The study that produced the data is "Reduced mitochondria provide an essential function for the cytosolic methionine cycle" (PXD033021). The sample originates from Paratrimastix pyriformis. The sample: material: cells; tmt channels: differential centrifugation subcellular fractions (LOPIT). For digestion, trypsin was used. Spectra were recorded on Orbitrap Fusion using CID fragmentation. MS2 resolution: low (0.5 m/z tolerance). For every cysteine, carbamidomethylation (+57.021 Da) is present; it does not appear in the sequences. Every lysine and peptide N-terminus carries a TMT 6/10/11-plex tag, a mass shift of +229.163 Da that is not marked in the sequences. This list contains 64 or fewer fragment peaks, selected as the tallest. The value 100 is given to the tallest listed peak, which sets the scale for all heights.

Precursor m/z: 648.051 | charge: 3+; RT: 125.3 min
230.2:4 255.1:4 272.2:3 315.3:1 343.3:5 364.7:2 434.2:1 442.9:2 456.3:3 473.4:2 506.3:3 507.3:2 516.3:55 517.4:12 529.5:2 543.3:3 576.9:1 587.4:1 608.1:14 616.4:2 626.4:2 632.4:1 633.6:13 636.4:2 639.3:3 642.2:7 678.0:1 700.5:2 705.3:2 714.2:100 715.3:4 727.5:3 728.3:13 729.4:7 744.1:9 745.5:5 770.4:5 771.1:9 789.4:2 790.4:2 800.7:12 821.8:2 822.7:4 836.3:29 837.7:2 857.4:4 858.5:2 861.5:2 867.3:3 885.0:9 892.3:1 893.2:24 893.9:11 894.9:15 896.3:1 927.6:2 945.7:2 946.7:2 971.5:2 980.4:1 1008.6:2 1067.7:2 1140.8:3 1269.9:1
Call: LLSTTLSIRPDLMPR [99%]
Elemental formula: C83[13C]4H153N22[15N]O24S | Bond coverage: 9 of 14 | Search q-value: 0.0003 | Protein match: Spore coat protein H (PAPYR_5313, A0ABQ8UHU1) | Residues: 500-514 | Protein's organism: Paratrimastix pyriformis | Order not shown by the fragments: L6-S7, I8-R9, P10-D11, P14-R15
Peak assignments:
230.2 4 unknown
255.1 4 y2-NH3
272.2 3 y2
315.3 1 unknown
343.3 5 b1
364.7 2 unknown
434.2 1 unknown
442.9 2 unknown
456.3 3 b2
473.4 2 unknown
506.3 3 unknown
507.3 2 unknown
516.3 55 y4
517.4 12 y4 isotope
529.5 2 unknown
543.3 3 b3
576.9 1 unknown
587.4 1 unknown
608.1 14 b9++
616.4 2 unknown
626.4 2 b4-H2O
632.4 1 unknown
633.6 13 unknown
636.4 2 unknown
639.3 3 unknown
642.2 7 p-H2O+++
678.0 1 unknown
700.5 2 unknown
705.3 2 unknown
714.2 100 b11++
715.3 4 unknown
727.5 3 b5-H2O
728.3 13 y6
729.4 7 y6 isotope
744.1 9 y13++
745.5 5 b5
770.4 5 b12++
771.1 9 unknown
789.4 2 unknown
790.4 2 unknown
800.7 12 y14++
821.8 2 unknown
822.7 4 unknown
836.3 29 b13++
837.7 2 unknown
857.4 4 unknown
858.5 2 unknown
861.5 2 unknown
867.3 3 unknown
885.0 9 unknown
892.3 1 unknown
893.2 24 unknown
893.9 11 unknown
894.9 15 unknown
896.3 1 unknown
927.6 2 b7-H2O
945.7 2 b7
946.7 2 unknown
971.5 2 unknown
980.4 1 unknown
1008.6 2 unknown
1067.7 2 unknown
1140.8 3 unknown
1269.9 1 unknown